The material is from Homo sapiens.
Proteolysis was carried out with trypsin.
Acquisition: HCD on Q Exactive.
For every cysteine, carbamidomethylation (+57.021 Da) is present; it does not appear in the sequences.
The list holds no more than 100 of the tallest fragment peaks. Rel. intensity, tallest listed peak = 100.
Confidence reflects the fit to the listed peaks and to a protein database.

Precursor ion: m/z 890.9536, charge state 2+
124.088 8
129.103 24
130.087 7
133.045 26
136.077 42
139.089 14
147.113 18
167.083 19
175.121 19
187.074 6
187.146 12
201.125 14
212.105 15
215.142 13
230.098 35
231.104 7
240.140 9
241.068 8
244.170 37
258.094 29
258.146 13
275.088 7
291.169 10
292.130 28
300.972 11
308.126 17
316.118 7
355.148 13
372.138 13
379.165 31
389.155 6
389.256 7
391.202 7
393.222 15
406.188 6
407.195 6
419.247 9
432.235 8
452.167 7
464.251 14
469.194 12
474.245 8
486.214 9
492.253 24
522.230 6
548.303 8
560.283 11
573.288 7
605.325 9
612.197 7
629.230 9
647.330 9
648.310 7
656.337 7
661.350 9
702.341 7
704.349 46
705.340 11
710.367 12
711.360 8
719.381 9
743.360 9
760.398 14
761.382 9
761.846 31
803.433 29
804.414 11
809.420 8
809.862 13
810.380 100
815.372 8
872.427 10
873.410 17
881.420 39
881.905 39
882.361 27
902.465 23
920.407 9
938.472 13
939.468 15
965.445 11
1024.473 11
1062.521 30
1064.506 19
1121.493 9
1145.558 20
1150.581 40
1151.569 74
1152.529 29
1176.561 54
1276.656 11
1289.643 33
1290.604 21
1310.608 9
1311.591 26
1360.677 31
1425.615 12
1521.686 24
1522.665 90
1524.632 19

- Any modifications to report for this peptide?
  Nope.

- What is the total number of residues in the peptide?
  17 residues long.

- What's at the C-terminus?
  Lysine, K.

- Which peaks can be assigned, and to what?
  y1 147.113, y2 244.170, y4 432.235, y5 560.283, y6 647.330, y7 704.349, y9 902.465, y10 1062.521, y11 1176.561, y12 1289.643, y13 1360.677, b2 201.125, b3 258.146, b5 492.253, b6 605.325, b7 719.381, y1-H2O 129.103, y1-NH3 130.087, b3-H2O 240.140, b5-H2O 474.245, b7-NH3 702.341, a5 464.251, GYA internal 292.130, SGY internal 308.126, SGYA internal 379.165, imm C(cam) 133.045, imm Y 136.077

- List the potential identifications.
  ISGYALNCVVGSQGMPK
Probability correct: 0.99